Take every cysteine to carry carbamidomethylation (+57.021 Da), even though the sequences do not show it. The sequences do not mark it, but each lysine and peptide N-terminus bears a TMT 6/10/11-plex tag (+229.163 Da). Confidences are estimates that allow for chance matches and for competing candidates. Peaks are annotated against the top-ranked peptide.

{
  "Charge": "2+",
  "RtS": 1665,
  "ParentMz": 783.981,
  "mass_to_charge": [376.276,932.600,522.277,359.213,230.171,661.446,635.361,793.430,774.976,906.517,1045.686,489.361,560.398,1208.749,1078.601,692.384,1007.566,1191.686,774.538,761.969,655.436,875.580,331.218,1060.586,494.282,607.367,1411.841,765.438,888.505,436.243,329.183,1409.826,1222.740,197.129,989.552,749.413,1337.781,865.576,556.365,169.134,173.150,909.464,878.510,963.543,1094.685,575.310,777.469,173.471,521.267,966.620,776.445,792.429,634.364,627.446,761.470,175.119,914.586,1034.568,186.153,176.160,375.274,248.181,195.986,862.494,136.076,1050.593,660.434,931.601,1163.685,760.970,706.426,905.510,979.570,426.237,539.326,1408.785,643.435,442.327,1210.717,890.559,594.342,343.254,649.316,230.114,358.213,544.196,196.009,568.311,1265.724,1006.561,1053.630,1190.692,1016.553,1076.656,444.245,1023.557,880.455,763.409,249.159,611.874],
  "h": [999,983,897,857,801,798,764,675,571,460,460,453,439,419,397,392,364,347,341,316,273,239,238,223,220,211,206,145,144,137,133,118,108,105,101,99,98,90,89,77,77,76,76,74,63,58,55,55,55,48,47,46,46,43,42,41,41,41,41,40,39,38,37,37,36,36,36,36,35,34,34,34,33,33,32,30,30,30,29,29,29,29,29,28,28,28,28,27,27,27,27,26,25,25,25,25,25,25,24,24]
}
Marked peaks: 376.276 y1, 489.361 y2, 560.398 y3, 661.446 y4, 774.538 y5, 875.580 y6, 932.600 y7, 1045.686 y8, 1208.749 y9, 359.213 b1, 522.277 b2, 635.361 b3, 692.384 b4, 793.430 b5, 906.517 b6, 1007.566 b7, 1078.601 b8, 1191.686 b9, 643.435 y4-H2O, 914.586 y7-H2O, 888.505 b6-H2O, 989.552 b7-H2O, 1060.586 b8-H2O, 331.218 a1, 494.282 a2, 607.367 a3, 765.438 a5, 979.570 a7, 1163.685 a9, 774.976 prec-H2O++, 136.076 imm Y, 230.171 whole tag
Best hit: EYLGTITAIK, 99%
Elemental formula: C67[13C]8H125N13[15N]2O20
Calculated monoisotopic mass: 1565.9434 Da
Bond coverage: 9 of 9
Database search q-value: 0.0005
Residues the ladder does not order: none

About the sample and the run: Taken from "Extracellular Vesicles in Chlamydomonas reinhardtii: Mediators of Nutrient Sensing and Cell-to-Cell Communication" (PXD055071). The sample originates from Chlamydomonas reinhardtii. The sample: material: extracellular vesicles from culture medium. Protease used: trypsin. Instrument: Orbitrap Fusion; fragmentation: HCD.